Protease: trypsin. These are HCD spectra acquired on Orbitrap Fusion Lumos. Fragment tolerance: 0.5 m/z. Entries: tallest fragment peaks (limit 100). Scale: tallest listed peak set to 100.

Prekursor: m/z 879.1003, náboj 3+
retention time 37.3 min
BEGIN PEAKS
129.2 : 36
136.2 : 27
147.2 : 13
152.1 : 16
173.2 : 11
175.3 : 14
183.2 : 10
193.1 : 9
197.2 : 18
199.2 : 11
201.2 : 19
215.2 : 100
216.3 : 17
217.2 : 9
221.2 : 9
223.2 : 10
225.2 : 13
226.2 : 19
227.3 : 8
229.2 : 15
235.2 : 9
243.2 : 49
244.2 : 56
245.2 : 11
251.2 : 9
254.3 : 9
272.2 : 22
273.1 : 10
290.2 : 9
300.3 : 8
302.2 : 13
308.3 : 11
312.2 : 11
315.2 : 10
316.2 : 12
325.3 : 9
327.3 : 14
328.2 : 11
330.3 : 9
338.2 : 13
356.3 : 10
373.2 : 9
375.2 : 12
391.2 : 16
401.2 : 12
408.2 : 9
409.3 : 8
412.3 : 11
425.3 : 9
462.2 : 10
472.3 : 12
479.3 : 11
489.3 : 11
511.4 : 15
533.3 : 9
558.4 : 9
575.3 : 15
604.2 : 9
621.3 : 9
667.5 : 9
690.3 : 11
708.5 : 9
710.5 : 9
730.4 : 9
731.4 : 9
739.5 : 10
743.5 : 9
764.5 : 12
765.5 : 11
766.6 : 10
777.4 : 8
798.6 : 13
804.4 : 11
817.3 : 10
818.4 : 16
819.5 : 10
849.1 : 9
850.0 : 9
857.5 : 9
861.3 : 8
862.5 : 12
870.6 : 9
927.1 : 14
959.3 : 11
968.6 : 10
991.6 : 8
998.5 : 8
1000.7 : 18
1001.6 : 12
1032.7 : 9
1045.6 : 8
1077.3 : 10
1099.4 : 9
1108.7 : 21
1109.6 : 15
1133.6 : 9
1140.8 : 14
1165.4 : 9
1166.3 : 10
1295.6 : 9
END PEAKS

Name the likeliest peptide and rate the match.
EILSEM[Oxidation]GYTHVENAGGLKDIAM[Oxidation]PK
Probability correct: 0.99
Close rivals: none found

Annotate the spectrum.
y1-H2O 129.2, imm(Y) 136.2, y1 147.2, a2 215.2, y2-H2O 226.2, b2 243.2, y2 244.2, b3-H2O 338.2, b3 356.3, y3-H2O 373.2, y3 391.2, y4 462.2, y5 575.3, y6 690.3, y15^2 or y22^3 798.6, y7 818.4, y7+i 819.5, y16^2 849.1, y18^2 959.3, y19^2 1032.7, y10 1045.6, y21^2 1140.8

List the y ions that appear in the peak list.
y1, y2, y3, y4, y5, y6, y7, y10, y16, y18, y19 and y21.

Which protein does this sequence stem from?
Thiosulfate sulfurtransferase PspE (pspE, P23857), residues 78 to 101.

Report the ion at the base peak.
Peak at m/z 215.2, assigned a2: the first 2 residues (EI), charge 1+, minus CO.

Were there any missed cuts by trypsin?
n = 1; after K18.